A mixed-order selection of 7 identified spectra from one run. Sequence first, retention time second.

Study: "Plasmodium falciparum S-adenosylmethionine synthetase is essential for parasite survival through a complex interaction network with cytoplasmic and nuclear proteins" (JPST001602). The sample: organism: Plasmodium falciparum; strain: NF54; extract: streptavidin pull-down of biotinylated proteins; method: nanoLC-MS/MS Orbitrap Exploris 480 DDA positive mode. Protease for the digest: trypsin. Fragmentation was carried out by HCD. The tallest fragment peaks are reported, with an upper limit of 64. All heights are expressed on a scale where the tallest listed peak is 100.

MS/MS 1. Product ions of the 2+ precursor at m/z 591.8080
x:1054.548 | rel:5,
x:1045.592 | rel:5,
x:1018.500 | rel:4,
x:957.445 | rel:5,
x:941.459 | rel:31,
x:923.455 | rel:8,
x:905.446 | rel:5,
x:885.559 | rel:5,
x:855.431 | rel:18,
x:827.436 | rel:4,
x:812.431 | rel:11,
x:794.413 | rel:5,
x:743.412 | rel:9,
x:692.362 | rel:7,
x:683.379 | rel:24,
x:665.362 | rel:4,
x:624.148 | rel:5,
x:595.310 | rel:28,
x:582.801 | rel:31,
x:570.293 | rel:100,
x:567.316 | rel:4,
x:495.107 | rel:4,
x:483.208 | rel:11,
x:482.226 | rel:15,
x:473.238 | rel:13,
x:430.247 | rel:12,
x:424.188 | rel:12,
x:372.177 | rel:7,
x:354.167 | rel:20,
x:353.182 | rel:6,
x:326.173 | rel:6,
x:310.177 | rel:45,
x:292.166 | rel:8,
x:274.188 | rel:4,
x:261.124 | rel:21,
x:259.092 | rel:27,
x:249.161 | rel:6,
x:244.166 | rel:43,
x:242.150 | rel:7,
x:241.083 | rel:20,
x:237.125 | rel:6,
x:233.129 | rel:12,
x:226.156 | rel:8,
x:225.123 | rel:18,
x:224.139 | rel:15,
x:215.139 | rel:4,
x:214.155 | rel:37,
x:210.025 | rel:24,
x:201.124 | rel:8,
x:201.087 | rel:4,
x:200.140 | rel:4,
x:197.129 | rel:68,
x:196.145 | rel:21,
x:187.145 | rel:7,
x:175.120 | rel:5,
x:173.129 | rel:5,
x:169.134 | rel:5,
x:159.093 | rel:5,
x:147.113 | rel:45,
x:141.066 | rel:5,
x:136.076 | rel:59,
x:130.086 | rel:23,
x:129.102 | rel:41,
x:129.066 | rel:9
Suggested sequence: QLEELPYYK
Confidence in the match: high
Assigned peaks: 129.102 is y1-H2O, 130.086 is y1-NH3, 136.076 is imm. Y, 147.113 is y1, 214.155 is a2, 224.139 is b2-H2O, 225.123 is b2-NH3, 233.129 is internal-PY-CO, 241.083 is internal-EE-H2O, 242.150 is b2, 259.092 is internal-EE, 261.124 is internal-PY, 292.166 is y2-H2O, 310.177 is y2, 353.182 is b3-H2O, 354.167 is b3-NH3, 372.177 is internal-LEE, 424.188 is internal-PYY, 473.238 is y3, 482.226 is b4-H2O, 483.208 is b4-NH3, 570.293 is y4, 582.801 is precursor-H2O^2+, 595.310 is b5-H2O, 683.379 is y5, 692.362 is b6-H2O, 794.413 is y6-H2O, 855.431 is b7-H2O, 923.455 is y7-H2O, 941.459 is y7, 1018.500 is b8-H2O, 1054.548 is y8
Eluted at 26.6 min

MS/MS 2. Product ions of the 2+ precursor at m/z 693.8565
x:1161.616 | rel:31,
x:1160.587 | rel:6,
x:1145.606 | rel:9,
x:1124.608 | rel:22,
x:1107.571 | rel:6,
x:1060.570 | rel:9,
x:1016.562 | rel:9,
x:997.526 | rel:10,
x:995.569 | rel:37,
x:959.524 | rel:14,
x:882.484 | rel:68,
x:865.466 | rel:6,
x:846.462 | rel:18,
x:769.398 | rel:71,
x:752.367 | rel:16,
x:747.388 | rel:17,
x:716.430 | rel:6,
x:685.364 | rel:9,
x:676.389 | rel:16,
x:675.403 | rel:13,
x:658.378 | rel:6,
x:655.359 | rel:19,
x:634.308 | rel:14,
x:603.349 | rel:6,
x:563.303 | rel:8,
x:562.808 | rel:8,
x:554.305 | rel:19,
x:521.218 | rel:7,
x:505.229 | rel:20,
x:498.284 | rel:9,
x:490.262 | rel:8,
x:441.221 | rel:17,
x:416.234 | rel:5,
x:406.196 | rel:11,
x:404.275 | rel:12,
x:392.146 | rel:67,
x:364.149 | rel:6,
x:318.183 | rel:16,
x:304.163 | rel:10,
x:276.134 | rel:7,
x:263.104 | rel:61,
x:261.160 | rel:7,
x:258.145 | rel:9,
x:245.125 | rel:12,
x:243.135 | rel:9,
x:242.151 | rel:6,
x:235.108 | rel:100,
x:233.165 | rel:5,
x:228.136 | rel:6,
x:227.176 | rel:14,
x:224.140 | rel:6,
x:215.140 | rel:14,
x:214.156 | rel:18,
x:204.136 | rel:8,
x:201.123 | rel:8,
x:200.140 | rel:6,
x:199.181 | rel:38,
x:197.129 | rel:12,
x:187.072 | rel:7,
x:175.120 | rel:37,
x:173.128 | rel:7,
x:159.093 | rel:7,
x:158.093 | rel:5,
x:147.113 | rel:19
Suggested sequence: DFELLNTLHER
Confidence in the match: high
Assigned peaks: 158.093 is y1-NH3, 175.120 is y1, 197.129 is internal-TL-H2O, 200.140 is internal-LN-CO, 215.140 is internal-TL, 228.136 is internal-LN, 235.108 is a2, 243.135 is internal-EL, 263.104 is b2, 304.163 is y2, 364.149 is a3, 392.146 is b3, 441.221 is y3, 498.284 is y8^2+, 505.229 is b4, 554.305 is y4, 562.808 is y9^2+, 655.359 is y5, 752.367 is y6-NH3, 769.398 is y6, 865.466 is y7-NH3, 882.484 is y7, 995.569 is y8, 1107.571 is y9-NH3, 1124.608 is y9
Apparently also in the isolation window: IITTNELISLDR/2 at m/z 694.40, with 227.176 is b2, 490.262 is y4, 603.349 is y5, 716.430 is y6, 959.524 is y8, 1060.570 is y9, 1161.616 is y10
Eluted at 32.8 min

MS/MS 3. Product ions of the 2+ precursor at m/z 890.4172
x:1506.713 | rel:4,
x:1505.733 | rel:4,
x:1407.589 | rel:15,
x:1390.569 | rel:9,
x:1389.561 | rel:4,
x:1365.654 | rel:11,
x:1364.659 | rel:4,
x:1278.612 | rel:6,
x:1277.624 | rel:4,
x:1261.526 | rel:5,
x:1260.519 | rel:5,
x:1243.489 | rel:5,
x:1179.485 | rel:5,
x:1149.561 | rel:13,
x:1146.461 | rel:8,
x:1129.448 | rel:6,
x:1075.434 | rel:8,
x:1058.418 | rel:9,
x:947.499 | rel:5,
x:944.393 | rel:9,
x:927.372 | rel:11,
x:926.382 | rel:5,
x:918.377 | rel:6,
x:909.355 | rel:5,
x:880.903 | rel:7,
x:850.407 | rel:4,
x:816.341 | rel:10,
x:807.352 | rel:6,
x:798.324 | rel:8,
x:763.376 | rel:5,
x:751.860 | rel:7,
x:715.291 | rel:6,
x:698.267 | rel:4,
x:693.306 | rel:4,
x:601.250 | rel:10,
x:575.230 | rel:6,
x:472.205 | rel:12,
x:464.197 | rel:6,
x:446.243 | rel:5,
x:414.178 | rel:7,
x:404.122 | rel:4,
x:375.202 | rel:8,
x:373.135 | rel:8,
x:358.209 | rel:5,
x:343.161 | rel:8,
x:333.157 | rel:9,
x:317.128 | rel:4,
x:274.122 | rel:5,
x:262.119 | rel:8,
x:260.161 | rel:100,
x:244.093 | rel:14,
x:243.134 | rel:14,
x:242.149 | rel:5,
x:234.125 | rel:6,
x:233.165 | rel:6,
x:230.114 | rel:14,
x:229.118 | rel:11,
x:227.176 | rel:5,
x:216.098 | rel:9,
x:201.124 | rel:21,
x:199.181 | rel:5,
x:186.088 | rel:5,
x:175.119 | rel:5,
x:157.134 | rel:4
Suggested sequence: DLNEENTQMANFILQ
Confidence in the match: high
Assigned peaks: 186.088 is internal-AN, 199.181 is internal-IL-CO, 201.124 is a2, 216.098 is internal-NT, 227.176 is internal-IL, 229.118 is b2, 230.114 is internal-TQ, 234.125 is internal-NF-CO, 242.149 is y2-H2O, 243.134 is y2-NH3, 244.093 is internal-NE, 260.161 is y2, 262.119 is internal-NF, 317.128 is internal-MAN, 333.157 is internal-ANF, 343.161 is b3, 373.135 is internal-NEE, 375.202 is internal-NFI, 446.243 is internal-ANFI, 464.197 is internal-MANF, 472.205 is b4, 601.250 is b5, 698.267 is b6-NH3, 715.291 is b6, 798.324 is b7-H2O, 816.341 is b7, 926.382 is b8-H2O, 927.372 is b8-NH3, 944.393 is b8, 1058.418 is b9-NH3, 1075.434 is b9, 1129.448 is b10-NH3, 1146.461 is b10, 1243.489 is b11-NH3, 1260.519 is b11, 1261.526 is b11 13C, 1389.561 is b12-H2O, 1390.569 is b12-NH3, 1407.589 is b12
Eluted at 37.4 min

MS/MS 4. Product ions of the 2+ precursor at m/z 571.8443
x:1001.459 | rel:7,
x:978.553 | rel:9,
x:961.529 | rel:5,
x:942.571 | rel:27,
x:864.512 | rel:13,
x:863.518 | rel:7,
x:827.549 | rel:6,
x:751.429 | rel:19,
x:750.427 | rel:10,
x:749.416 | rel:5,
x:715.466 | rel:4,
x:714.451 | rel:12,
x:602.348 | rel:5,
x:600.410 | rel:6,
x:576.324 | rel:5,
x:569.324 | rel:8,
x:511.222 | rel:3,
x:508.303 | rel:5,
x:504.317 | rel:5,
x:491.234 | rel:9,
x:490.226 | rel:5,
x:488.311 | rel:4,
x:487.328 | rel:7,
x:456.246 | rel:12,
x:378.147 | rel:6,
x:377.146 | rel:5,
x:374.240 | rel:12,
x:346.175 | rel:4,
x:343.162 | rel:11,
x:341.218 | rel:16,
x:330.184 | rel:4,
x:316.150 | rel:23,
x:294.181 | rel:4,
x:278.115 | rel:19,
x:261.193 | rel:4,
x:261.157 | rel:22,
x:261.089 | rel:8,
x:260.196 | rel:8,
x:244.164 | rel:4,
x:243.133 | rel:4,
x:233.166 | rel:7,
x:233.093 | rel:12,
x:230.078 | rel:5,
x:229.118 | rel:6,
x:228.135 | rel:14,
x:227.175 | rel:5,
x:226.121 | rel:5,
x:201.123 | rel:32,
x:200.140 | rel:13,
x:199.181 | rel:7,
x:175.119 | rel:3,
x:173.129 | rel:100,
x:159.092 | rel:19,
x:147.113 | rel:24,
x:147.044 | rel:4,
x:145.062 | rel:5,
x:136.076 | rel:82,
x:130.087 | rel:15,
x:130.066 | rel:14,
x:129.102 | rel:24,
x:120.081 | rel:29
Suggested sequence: SLDINLLLNK
Confidence in the match: high
Assigned peaks: 129.102 is y1-H2O, 130.087 is y1-NH3, 147.113 is y1, 173.129 is a2, 199.181 is internal-LL-CO, 200.140 is internal-IN-CO, 201.123 is b2, 227.175 is internal-LL, 228.135 is internal-IN, 229.118 is internal-LD, 261.157 is y2, 316.150 is b3, 341.218 is internal-INL, 343.162 is internal-DIN, 374.240 is y3, 456.246 is internal-LDIN, 487.328 is y4, 600.410 is y5, 714.451 is y6, 751.429 is b7-H2O, 827.549 is y7, 864.512 is b8-H2O, 942.571 is y8, 978.553 is b9-H2O
Eluted at 36.3 min

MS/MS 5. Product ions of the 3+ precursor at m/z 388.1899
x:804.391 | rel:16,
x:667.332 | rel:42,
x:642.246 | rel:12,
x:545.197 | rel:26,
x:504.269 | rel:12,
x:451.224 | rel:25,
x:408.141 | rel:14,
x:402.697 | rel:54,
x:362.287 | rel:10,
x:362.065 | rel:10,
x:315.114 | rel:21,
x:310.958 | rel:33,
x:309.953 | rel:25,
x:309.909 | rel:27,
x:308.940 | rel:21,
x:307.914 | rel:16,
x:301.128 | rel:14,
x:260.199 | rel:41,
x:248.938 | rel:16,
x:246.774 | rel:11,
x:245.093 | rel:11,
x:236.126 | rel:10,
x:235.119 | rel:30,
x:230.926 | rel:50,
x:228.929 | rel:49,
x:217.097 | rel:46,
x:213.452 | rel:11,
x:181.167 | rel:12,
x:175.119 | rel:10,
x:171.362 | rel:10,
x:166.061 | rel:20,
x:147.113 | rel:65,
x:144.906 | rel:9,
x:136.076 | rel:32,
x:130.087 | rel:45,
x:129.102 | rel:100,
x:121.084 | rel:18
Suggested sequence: FNPHYDEIK
Confidence in the match: high
Assigned peaks: 129.102 is y1-H2O, 130.087 is y1-NH3, 136.076 is imm. Y, 147.113 is y1, 245.093 is b2-NH3, 260.199 is y2, 402.697 is y6^2+, 408.141 is internal-YDE, 451.224 is y7^2+, 504.269 is y4, 545.197 is internal-HYDE, 667.332 is y5, 804.391 is y6
Eluted at 19.4 min

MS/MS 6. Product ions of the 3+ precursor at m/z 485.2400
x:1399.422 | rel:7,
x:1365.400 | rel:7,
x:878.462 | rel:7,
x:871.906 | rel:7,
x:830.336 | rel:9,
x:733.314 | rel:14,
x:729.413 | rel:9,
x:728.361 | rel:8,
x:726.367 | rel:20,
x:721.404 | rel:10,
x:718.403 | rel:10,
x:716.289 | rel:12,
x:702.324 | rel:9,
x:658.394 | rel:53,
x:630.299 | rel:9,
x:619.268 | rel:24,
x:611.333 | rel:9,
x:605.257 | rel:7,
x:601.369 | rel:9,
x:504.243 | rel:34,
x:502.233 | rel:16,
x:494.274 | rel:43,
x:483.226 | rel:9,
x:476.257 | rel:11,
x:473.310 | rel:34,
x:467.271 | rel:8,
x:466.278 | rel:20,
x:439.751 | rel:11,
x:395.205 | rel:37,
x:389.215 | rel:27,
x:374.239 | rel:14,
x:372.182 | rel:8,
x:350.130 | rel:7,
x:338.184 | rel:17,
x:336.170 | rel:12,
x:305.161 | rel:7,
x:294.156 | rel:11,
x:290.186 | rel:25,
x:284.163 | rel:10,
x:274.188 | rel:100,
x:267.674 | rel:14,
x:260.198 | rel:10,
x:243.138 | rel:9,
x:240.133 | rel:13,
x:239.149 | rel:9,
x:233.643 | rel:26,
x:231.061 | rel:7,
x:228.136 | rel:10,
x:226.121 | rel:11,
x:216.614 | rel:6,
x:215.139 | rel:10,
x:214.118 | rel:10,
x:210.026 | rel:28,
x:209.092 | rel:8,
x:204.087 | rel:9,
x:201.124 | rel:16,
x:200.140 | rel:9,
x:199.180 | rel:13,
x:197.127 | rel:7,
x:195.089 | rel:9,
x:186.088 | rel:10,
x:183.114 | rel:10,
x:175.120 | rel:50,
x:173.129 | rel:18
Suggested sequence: SIHGVLNNDDDVR
Confidence in the match: high
Assigned peaks: 173.129 is a2, 175.120 is y1, 183.114 is b2-H2O, 195.089 is internal-HG, 200.140 is internal-LN-CO, 201.124 is b2, 228.136 is internal-LN, 231.061 is internal-DD, 274.188 is y2, 294.156 is internal-HGV, 338.184 is b3, 389.215 is y3, 395.205 is b4, 466.278 is a5, 494.274 is b5, 504.243 is y4, 619.268 is y5, 716.289 is y6-NH3, 721.404 is b7, 733.314 is y6, 830.336 is y7-NH3
Eluted at 20.0 min

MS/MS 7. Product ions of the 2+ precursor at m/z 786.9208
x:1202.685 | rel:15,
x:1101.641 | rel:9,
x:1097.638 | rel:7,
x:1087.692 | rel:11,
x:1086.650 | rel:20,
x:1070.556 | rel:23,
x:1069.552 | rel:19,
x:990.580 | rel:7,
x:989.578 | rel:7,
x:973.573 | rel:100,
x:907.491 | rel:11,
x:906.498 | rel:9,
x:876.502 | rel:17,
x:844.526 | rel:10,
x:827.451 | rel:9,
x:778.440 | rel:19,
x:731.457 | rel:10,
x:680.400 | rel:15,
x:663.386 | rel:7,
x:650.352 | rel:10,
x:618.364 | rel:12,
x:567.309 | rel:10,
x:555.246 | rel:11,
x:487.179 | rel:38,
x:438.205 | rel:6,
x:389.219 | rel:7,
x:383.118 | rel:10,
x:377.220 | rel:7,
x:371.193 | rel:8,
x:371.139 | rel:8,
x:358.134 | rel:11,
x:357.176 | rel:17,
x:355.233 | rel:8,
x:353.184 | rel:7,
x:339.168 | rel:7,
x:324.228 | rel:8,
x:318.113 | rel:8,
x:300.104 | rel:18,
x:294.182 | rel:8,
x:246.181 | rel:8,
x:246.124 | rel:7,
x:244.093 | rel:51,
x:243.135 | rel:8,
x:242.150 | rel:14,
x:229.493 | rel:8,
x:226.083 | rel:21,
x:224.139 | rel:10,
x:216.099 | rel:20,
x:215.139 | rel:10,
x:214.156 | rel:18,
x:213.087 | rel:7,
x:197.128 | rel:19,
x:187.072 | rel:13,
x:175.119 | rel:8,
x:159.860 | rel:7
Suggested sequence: NENELPLIDQIFK
Confidence in the match: high
Assigned peaks: 216.099 is a2, 226.083 is b2-H2O, 244.093 is b2, 294.182 is y2, 324.228 is internal-LPL, 339.168 is internal-NEL-H2O, 357.176 is internal-NEL, 358.134 is b3, 389.219 is internal-QIF, 487.179 is b4, 650.352 is y5, 680.400 is internal-PLIDQI, 973.573 is y8, 1086.650 is y9
Eluted at 42.9 min